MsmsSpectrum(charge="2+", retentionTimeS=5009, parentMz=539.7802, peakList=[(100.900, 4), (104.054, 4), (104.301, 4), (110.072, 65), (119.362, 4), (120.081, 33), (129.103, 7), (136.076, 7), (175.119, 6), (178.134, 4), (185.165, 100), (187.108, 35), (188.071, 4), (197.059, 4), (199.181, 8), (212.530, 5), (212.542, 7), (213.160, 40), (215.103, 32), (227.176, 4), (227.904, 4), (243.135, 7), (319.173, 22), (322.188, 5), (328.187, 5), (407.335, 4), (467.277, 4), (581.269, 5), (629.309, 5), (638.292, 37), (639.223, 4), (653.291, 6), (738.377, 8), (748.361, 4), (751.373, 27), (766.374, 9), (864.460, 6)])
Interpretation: DVILGFDGSR - 0.99
Elemental formula: C47H75N13O16
Monoisotopic mass: 1077.5455 Da
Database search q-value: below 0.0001
From protein: Collagen alpha-3(VI) chain (COL6A3, P12111)
Protein positions: 1838-1847
Measured neutral mass: 1077.546 Da
Ion assignments: 120.081 imm F | 175.119 y1 | 187.108 a2 | 215.103 b2 | 319.173 y3 | 328.187 b3 | 581.269 y5 | 638.292 y6 | 751.373 y7 | 864.460 y8

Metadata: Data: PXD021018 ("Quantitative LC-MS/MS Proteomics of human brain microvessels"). organism=Homo sapiens. Sample conditions: material: brain microvessels; extract: tryptic peptides (FASP). The digest was prepared with trypsin. Fragmentation was carried out by HCD, with Q Exactive HF as the instrument.